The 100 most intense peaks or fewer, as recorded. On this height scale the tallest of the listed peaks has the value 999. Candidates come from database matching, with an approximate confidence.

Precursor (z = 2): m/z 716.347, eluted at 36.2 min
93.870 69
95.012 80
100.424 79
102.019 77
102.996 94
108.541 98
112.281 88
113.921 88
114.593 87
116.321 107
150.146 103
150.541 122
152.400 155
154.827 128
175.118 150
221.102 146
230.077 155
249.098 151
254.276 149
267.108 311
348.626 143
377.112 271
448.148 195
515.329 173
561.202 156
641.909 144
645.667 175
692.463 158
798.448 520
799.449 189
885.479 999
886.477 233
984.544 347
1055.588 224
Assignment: DNM[Oxidation]AVSPADLVQR (very strong, 99%)
Modifications: oxidation on M3 | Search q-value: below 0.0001 | Protein match: Protein translocase subunit SecA (secA, A0A0T7APW0) | Protein's organism: Prevotella intermedia | Neutral mass: 1430.679 Da
Marked peaks: y8 = 885.479, y7 = 798.448, y9 = 984.544, b3 = 377.112, y8 isotope = 886.477, y10 = 1055.588, b4 = 448.148, y7 isotope = 799.449, y4 = 515.329, b2 = 230.077, y1 = 175.118

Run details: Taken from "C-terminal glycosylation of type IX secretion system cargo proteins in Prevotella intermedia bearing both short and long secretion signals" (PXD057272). Sample origin: Prevotella intermedia ATCC 25611 = DSM 20706. The study characterises C-terminal glycosylation and signal cleavage of type IX secretion system cargo proteins in Prevotella intermedia, which carry short or long C-terminal signal domains. Membrane and outer membrane vesicle fractions were partially deglycosylated, separated by SDS-PAGE into gel segments and analysed by LC-MS/MS; culture fluid proteins below 10 kDa were analysed to locate cleavage sites. Peptides were produced with trypsin as the protease. These spectra were measured on Orbitrap Fusion Lumos.